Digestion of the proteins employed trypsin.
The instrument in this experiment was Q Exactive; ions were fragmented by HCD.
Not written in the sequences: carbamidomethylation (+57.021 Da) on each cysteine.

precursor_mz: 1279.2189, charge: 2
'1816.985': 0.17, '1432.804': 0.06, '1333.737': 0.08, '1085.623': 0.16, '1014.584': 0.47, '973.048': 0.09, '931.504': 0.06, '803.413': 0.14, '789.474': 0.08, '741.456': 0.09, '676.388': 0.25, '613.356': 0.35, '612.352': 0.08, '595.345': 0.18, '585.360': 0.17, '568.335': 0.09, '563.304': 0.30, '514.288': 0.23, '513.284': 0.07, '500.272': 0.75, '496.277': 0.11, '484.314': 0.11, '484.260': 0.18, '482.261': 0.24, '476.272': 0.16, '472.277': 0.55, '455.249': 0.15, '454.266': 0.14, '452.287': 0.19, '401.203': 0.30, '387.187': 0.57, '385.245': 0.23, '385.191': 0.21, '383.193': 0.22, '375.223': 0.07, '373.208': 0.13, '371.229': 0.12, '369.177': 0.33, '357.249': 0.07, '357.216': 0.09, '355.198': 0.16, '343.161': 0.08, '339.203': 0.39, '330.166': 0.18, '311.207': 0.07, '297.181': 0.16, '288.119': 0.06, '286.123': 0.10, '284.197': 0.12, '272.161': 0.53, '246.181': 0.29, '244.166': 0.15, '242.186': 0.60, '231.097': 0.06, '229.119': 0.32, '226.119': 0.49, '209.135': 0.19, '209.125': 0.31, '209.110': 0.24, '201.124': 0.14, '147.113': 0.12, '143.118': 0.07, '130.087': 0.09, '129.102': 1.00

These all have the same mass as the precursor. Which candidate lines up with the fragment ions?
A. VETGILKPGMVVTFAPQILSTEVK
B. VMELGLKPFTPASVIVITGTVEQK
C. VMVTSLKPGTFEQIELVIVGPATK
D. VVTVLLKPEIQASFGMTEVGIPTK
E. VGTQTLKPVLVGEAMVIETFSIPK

The answer is A. How many b and y ions does each candidate match? 19 for A, 2 for B, 2 for C, 1 for D and 3 for E.

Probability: 99%
Peak assignments: 129.102 (y1-H2O) | 130.087 (y1-NH3) | 147.113 (y1) | 201.124 (a2) | 226.119 (int(PQ)) | 229.119 (b2) | 231.097 (int(ET)) | 242.186 (int(LK)) | 246.181 (y2) | 272.161 (int(TGI)) | 284.197 (int(GIL)) | 286.123 (int(PGM)) | 288.119 (int(ETG)) | 330.166 (b3) | 339.203 (int(PQI)) | 357.216 (y3-H2O) | 369.177 (b4-H2O) | 375.223 (y3) | 385.191 (int(PGMV)) | 385.245 (int(TGIL)) | 387.187 (b4) | 401.203 (int(ETGI)) | 452.287 (int(PQIL)) | 472.277 (a5) | 476.272 (y4) | 482.261 (b5-H2O) | 484.260 (int(PGMVV)) | 500.272 (b5) | 563.304 (y5) | 585.360 (a6) | 595.345 (b6-H2O) | 613.356 (b6) | 676.388 (y6) | 741.456 (b7) | 789.474 (y7) | 973.048 (y18++) | 1014.584 (y9) | 1085.623 (y10) | 1333.737 (y12) | 1432.804 (y13) | 1816.985 (y17)